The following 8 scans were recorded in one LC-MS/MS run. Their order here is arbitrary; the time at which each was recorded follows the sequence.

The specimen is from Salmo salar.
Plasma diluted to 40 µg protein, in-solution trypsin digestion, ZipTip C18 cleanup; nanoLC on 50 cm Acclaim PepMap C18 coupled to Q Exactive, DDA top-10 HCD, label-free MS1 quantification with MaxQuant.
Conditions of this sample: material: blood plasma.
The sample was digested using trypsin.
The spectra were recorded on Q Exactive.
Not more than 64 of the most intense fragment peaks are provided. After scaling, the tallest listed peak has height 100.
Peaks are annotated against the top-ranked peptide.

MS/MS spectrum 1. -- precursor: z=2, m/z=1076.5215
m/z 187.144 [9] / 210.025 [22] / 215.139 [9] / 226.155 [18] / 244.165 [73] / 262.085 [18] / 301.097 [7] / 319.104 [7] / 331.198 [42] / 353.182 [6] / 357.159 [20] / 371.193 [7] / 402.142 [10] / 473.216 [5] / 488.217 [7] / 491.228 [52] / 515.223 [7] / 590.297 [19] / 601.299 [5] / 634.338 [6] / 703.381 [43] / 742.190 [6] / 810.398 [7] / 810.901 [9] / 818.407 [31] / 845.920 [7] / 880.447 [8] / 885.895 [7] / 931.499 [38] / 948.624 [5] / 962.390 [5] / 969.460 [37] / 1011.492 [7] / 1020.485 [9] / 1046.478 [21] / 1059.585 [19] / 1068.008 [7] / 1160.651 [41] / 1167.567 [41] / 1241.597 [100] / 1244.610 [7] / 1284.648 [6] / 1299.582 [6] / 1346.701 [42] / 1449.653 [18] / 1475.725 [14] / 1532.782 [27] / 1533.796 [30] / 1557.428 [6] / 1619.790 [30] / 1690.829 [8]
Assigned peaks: [(244.165, "y2"), (491.228, "y4"), (703.381, "y6"), (1346.701, "y11"), (331.198, "y3"), (1160.651, "y10"), (931.499, "y8"), (969.460, "y17++"), (818.407, "y7"), (1533.796, "y13 isotope"), (1619.790, "y14"), (1532.782, "y13"), (357.159, "b3-H2O"), (1059.585, "y9"), (590.297, "y5"), (262.085, "int TC(cam)"), (226.155, "y2-H2O"), (1449.653, "b13"), (215.139, "b2"), (187.144, "a2"), (810.901, "y14++ isotope"), (1690.829, "y15"), (880.447, "y16-H2O++"), (319.104, "int C(cam)SA"), (1068.008, "prec-NH3++"), (845.920, "y15++"), (515.223, "b5-H2O"), (810.398, "y14++"), (488.217, "int DLVC(cam)"), (301.097, "int C(cam)SA-H2O"), (473.216, "y4-H2O")]
Candidate: ITC(cam)SASGEWTKLDLVC(cam)SPK, probability 99%
Elution time: 78.2 minutes

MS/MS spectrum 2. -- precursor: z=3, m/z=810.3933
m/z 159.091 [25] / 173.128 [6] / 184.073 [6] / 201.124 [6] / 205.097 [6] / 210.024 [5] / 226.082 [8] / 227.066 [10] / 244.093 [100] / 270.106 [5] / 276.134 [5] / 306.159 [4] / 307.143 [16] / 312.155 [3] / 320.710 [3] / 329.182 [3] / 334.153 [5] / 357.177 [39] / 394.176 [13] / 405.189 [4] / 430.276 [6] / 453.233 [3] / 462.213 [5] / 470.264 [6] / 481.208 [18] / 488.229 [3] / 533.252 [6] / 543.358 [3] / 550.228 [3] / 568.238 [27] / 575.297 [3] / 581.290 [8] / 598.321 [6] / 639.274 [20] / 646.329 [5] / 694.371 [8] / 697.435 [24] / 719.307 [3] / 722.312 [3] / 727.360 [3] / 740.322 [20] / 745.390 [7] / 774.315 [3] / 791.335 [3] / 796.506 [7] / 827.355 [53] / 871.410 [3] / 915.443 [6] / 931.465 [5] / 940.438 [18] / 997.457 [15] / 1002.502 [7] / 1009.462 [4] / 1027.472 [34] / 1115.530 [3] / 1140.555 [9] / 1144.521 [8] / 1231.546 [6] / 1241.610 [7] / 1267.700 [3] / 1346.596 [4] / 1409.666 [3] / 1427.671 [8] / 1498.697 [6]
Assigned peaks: [(244.093, "b2"), (827.355, "y8"), (357.177, "b3"), (1027.472, "y10"), (568.238, "y5"), (159.091, "imm. W"), (639.274, "y6"), (740.322, "y7"), (940.438, "y9"), (481.208, "y4"), (307.143, "y2"), (394.176, "y3"), (227.066, "b2-NH3"), (1140.555, "y11"), (226.082, "b2-H2O"), (1427.671, "y14"), (581.290, "b6-NH3"), (1002.502, "b9"), (745.390, "b7"), (1241.610, "y12"), (201.124, "int LS"), (598.321, "b6"), (1498.697, "y15"), (173.128, "int LS-CO"), (470.264, "b4"), (462.213, "y9-NH3++"), (334.153, "int FW"), (931.465, "b8"), (276.134, "int GAF"), (1009.462, "y10-H2O"), (405.189, "int AFW"), (306.159, "int FW-CO"), (1409.666, "y14-H2O"), (550.228, "y5-H2O"), (722.312, "y7-H2O"), (329.182, "a3"), (453.233, "b4-NH3")]
Candidate: DQILGAFWAGETLSLSTASSSC(cam)K, probability 99%
Elution time: 130.7 minutes

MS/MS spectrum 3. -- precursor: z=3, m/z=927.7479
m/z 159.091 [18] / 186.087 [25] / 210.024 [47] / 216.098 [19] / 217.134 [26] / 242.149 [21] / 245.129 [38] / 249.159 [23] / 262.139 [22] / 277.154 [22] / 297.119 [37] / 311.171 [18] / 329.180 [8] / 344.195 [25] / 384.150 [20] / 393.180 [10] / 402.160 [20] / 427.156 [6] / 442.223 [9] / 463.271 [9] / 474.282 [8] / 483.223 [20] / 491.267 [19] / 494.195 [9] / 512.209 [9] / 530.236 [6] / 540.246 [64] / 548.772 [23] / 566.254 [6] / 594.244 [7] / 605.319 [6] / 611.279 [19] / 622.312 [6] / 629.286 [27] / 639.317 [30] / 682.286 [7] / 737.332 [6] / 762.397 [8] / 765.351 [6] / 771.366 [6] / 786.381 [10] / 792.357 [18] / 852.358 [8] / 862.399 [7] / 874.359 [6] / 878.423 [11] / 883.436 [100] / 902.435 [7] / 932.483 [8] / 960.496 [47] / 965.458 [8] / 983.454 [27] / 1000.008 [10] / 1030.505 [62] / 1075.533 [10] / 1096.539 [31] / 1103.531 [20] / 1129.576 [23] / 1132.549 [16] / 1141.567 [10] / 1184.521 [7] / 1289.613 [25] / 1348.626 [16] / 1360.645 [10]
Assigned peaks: [(883.436, "y7"), (540.246, "y4"), (1030.505, "y8"), (245.129, "int FP"), (297.119, "b3-H2O"), (639.317, "y5"), (629.286, "b6"), (217.134, "int FP-CO"), (1289.613, "y10"), (344.195, "int VFP"), (186.087, "int GQ"), (1129.576, "y9"), (262.139, "y2"), (384.150, "b4-H2O"), (402.160, "b4"), (611.279, "b6-H2O"), (216.098, "int QS"), (491.267, "int VFPF"), (792.357, "b7"), (1360.645, "y11"), (393.180, "y3"), (786.381, "y6"), (512.209, "b5-H2O"), (442.223, "y7++"), (737.332, "int PFVFMD")]
Candidate: EGQSQVYGGNSEGQAC(cam)VFPFVFMDK, probability 99%
Probably mixed in: HPQEGSFSLLILLTDGDPTTGETNLK, charge 3, m/z 928.47; its peaks: y7 762.397, y9 960.496, b9 983.454, b10 1096.539, y11 1132.549, y13 1348.626
Elution time: 122.2 minutes

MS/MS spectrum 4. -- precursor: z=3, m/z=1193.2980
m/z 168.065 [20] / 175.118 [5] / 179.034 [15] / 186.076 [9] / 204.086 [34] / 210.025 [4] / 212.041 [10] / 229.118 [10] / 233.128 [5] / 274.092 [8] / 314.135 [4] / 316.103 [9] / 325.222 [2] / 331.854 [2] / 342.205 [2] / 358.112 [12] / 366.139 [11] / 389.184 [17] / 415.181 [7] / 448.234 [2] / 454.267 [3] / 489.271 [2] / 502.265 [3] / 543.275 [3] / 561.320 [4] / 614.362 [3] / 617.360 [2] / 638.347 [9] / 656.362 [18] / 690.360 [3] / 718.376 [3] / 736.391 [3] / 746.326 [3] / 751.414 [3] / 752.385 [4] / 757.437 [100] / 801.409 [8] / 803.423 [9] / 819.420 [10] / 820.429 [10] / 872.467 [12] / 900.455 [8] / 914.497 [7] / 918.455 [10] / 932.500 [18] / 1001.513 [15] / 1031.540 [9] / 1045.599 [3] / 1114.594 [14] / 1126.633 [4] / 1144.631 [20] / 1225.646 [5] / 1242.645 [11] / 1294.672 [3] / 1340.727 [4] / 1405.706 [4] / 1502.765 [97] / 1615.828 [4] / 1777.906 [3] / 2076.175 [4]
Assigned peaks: [(757.437, "y6"), (1502.765, "y12"), (1144.631, "b10"), (656.362, "b6"), (389.184, "int PYQ"), (1001.513, "y8"), (1114.594, "y9"), (872.467, "y7"), (1242.645, "y10"), (229.118, "b2"), (918.455, "b8"), (1031.540, "b9"), (638.347, "b6-H2O"), (803.423, "b7"), (900.455, "b8-H2O"), (415.181, "b4"), (175.118, "y1"), (1340.727, "b12"), (1615.828, "y13"), (1405.706, "y11"), (561.320, "y4"), (543.275, "b5"), (502.265, "int IPYQ"), (454.267, "int PVKE"), (325.222, "int PVK"), (489.271, "int IFDL"), (448.234, "y3")]
Candidate: LDADKIFDLLPVKETTYIPYQLEDPVLC(cam)LR, probability 99%
Elution time: 140.7 minutes

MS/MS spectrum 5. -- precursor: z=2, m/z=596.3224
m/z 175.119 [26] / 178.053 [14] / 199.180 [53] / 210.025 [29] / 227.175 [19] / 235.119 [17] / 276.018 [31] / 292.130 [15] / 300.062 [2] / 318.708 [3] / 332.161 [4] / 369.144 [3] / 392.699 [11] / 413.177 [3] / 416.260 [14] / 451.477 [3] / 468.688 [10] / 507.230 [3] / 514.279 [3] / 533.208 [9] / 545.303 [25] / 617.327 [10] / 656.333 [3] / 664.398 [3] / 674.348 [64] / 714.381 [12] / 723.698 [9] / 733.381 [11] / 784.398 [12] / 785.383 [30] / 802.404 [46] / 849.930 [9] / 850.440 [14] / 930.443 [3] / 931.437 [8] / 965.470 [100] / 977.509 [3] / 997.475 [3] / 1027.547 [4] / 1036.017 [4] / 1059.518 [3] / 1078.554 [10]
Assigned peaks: [(965.470, "y7"), (674.348, "y5"), (199.180, "a2"), (802.404, "y6"), (785.383, "y6-NH3"), (175.119, "y1"), (545.303, "y4"), (227.175, "b2"), (292.130, "int YQ"), (416.260, "y3"), (784.398, "y6-H2O"), (392.699, "y6-H2O++"), (1078.554, "y8"), (656.333, "y5-H2O")]
Candidate: LLYQEEQLR, probability 99%
Elution time: 56.1 minutes

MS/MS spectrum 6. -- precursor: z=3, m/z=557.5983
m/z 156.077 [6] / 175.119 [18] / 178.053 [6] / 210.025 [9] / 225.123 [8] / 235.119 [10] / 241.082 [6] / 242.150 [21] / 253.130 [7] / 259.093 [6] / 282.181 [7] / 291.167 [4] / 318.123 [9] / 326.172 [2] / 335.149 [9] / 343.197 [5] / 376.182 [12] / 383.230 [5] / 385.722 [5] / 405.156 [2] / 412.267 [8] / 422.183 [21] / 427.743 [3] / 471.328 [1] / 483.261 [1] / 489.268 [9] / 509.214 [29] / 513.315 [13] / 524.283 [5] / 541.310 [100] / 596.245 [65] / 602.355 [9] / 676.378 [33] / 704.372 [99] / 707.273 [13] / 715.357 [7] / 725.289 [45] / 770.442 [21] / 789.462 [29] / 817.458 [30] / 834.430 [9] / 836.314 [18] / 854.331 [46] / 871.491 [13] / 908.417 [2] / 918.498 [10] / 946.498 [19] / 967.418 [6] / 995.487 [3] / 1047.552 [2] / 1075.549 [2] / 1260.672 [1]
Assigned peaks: [(541.310, "b5"), (704.372, "b6"), (596.245, "y5"), (854.331, "y7"), (725.289, "y6"), (676.378, "a6"), (817.458, "b7"), (789.462, "a7"), (509.214, "y4"), (422.183, "y3"), (946.498, "b8"), (175.119, "y1"), (836.314, "y7-H2O"), (707.273, "y6-H2O"), (513.315, "a5"), (918.498, "a8"), (335.149, "y2"), (318.123, "y2-NH3"), (412.267, "b4"), (241.082, "int EE-H2O"), (967.418, "y8"), (259.093, "int EE"), (524.283, "b5-NH3"), (405.156, "y3-NH3"), (1075.549, "b9"), (1047.552, "a9")]
Candidate: RALAEYLEESSSC(cam)R, probability 99%
Elution time: 56.5 minutes

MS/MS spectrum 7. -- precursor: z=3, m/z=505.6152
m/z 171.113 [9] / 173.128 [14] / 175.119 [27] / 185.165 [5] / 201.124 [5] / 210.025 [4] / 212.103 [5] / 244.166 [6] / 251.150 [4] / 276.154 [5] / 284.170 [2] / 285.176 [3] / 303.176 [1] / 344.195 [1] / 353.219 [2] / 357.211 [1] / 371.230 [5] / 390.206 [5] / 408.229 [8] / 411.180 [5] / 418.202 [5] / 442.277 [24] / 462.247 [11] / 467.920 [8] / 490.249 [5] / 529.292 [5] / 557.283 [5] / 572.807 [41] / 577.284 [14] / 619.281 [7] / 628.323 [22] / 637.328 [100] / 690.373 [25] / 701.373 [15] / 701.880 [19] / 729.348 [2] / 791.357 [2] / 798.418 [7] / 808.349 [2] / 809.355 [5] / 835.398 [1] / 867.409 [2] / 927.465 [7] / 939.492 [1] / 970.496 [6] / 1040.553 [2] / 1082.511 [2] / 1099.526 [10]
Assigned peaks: [(637.328, "y10++"), (572.807, "y9++"), (175.119, "y1"), (628.323, "y10-H2O++"), (701.880, "y11++ isotope"), (701.373, "y11++"), (173.128, "int SL-CO"), (408.229, "y6++"), (467.920, "y11+++"), (927.465, "y7-NH3"), (798.418, "y6-NH3"), (529.292, "y8++"), (557.283, "y4-NH3"), (201.124, "int SL"), (418.202, "y3"), (371.230, "b3"), (1040.553, "y8-NH3"), (353.219, "b3-H2O"), (344.195, "y5++")]
Candidate: LKESLEQLRQDR, probability 99%
Elution time: 33.3 minutes

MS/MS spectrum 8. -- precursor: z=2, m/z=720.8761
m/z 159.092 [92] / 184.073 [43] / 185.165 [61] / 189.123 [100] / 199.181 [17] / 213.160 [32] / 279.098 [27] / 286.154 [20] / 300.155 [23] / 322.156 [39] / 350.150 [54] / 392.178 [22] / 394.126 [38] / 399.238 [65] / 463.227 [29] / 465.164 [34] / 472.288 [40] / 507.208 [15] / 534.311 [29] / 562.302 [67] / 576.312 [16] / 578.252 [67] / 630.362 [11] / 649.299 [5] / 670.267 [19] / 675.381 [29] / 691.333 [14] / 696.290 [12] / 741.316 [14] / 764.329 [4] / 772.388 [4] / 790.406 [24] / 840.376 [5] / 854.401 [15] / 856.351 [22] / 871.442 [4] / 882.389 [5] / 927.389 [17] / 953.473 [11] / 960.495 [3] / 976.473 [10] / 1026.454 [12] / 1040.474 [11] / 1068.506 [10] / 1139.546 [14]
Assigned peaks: [(189.123, "y2"), (159.092, "imm. W"), (562.302, "b4"), (399.238, "b3"), (185.165, "a2"), (350.150, "int WY"), (322.156, "int WY-CO"), (394.126, "int DYD"), (465.164, "int DYDA"), (213.160, "b2"), (534.311, "a4"), (675.381, "b5"), (279.098, "int DY"), (790.406, "b6"), (300.155, "int DAL"), (286.154, "int VW"), (507.208, "int IDYD"), (1139.546, "b9"), (953.473, "b7"), (1068.506, "b8"), (772.388, "b6-H2O")]
Candidate: LVWYIDYDALLG, probability 99%
Elution time: 156.5 minutes